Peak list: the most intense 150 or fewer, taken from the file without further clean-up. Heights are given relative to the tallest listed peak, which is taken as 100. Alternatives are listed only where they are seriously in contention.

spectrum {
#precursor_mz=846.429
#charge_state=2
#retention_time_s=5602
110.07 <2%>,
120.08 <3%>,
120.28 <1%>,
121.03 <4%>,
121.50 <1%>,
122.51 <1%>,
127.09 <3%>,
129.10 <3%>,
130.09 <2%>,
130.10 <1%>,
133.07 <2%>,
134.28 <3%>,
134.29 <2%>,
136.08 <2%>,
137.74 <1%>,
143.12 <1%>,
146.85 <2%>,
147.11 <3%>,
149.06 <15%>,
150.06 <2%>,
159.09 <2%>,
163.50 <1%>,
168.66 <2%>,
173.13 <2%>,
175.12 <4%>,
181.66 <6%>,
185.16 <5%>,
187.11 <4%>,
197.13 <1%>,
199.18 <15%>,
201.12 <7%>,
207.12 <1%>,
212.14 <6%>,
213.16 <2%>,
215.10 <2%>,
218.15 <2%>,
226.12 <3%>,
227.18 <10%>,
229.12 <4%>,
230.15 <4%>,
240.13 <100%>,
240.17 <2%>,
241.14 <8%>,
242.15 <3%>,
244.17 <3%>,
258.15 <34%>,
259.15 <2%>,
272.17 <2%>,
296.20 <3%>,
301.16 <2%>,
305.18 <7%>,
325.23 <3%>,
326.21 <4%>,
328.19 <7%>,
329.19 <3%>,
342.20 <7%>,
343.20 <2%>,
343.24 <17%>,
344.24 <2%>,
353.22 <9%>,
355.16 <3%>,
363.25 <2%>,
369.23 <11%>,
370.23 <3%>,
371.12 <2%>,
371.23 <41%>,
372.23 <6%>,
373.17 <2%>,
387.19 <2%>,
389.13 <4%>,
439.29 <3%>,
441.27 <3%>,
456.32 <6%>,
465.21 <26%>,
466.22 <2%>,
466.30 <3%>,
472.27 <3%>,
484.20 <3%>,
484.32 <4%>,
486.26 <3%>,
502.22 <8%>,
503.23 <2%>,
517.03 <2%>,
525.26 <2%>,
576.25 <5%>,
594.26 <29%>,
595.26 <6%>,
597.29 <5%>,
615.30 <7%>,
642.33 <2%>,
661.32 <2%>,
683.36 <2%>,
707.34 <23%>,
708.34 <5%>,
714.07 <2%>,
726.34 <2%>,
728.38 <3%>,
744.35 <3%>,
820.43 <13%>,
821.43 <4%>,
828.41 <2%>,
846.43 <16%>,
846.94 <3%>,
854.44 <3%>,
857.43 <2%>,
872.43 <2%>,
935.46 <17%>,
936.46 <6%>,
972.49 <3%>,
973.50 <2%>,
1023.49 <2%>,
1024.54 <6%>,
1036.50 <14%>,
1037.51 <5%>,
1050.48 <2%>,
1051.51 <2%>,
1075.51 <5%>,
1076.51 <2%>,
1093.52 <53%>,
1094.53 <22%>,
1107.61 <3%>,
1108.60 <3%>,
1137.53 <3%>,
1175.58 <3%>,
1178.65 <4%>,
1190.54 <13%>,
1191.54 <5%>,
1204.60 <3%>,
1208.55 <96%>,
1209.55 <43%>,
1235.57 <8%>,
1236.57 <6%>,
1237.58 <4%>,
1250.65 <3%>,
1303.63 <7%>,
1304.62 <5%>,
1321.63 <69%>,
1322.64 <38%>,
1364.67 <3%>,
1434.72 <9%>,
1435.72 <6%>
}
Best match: GSIIIDGTDIIEC(+57.02)SAK
Confidence: 99%
Modifications: carbamidomethylation on C13 | Chemical formula: C71H122N18O27S | Cleavages seen: 13 of 15 | Protein's organism: Mycobacterium tuberculosis | Order not fixed by the main ion series: G1-I3
Fragment matches: {"129.10": "y1-H2O", "130.09": "y1-NH3", "147.11": "y1", "199.18": "II-CO internal", "201.12": "y2-NH3", "218.15": "y2", "227.18": "II internal", "229.12": "ID internal", "230.15": "a3", "240.13": "b3-H2O", "241.14": "b3-H2O iso1", "258.15": "b3", "259.15": "b3 iso1", "305.18": "y3", "342.20": "IID internal", "343.24": "a4", "344.24": "a4 iso1", "353.22": "b4-H2O", "371.23": "b4", "372.23": "b4 iso1", "387.19": "IDGT internal", "389.13": "DGTD internal", "456.32": "a5", "465.21": "y4", "466.22": "y4 iso1", "466.30": "b5-H2O", "484.32": "b5", "576.25": "y5-H2O", "594.26": "y5", "595.26": "y5 iso1", "661.32": "y12 2+", "707.34": "y6", "708.34": "y6 iso1", "820.43": "y7", "821.43": "y7 iso1", "846.43": "p 2+", "935.46": "y8", "936.46": "y8 iso1", "1036.50": "y9", "1037.51": "y9 iso1", "1075.51": "y10-H2O", "1076.51": "y10-H2O iso1", "1093.52": "y10", "1094.53": "y10 iso1", "1190.54": "y11-H2O", "1191.54": "y11-H2O iso1", "1208.55": "y11", "1209.55": "y11 iso1", "1303.63": "y12-H2O", "1304.62": "y12-H2O iso1", "1321.63": "y12", "1322.64": "y12 iso1", "1434.72": "y13", "1435.72": "y13 iso1"}

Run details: Species sampled: Mycobacterium tuberculosis H37Rv. enzyme=trypsin. Instrument: Orbitrap Eclipse.